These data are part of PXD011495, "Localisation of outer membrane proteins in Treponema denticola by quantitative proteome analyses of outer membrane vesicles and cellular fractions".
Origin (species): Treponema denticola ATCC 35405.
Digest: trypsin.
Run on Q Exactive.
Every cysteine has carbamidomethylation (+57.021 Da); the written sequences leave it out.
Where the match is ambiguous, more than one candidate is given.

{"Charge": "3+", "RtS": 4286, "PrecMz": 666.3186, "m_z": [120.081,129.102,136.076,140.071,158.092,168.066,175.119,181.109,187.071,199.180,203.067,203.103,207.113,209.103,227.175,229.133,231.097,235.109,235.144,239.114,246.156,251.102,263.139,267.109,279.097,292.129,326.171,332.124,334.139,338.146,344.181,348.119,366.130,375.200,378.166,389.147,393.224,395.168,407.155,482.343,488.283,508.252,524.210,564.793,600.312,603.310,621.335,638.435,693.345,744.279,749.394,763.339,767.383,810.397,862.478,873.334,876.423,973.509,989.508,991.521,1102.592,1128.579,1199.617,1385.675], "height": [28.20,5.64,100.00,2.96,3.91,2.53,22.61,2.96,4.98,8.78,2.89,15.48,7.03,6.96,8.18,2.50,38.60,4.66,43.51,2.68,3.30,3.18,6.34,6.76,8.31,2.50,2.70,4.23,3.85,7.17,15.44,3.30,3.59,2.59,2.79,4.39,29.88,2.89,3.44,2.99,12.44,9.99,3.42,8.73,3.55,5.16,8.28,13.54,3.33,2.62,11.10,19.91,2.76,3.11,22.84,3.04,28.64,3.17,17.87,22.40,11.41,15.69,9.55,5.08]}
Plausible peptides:
#1 VYDSFGEAHELQIDFAR	99%
Chemical formula: C90H129N23O29
Calculated monoisotopic mass: 1995.9327 Da
Explained intensity: 66%
Bond coverage: 13 of 16
Protein match: Flagellar hook protein FlgE (flgE, F7IUZ4)
Location: 207-223
Observed mass: 1995.934 Da
Annotated peaks: 136.076 -> imm. Y, 235.144 -> a2, 393.224 -> y3, 120.081 -> imm. F, 862.478 -> y7, 175.119 -> y1, 991.521 -> y8, 1128.579 -> y9, 749.394 -> y6, 508.252 -> y4, 1199.617 -> y10, 564.793 -> y9^2+, 279.097 -> int YD, 621.335 -> y5, 338.146 -> int EAH, 207.113 -> int SF-CO, 209.103 -> int AH, 267.109 -> int HE, 263.139 -> b2, 1385.675 -> y12, 187.071 -> int GE, 235.109 -> int SF, 158.092 -> y1-NH3, 334.139 -> int FGE, 366.130 -> int YDS, 600.312 -> y10^2+, 407.155 -> int DSFG, 693.345 -> y12^2+, 348.119 -> int YDS-H2O, 246.156 -> y2, 251.102 -> int YD-CO, 973.509 -> y8-H2O, 810.397 -> y14^2+, 181.109 -> int AH-CO, 203.067 -> int DS, 395.168 -> int GEAH, 378.166 -> b3, 239.114 -> int HE-CO, 375.200 -> y6^2+, 292.129 -> int SFG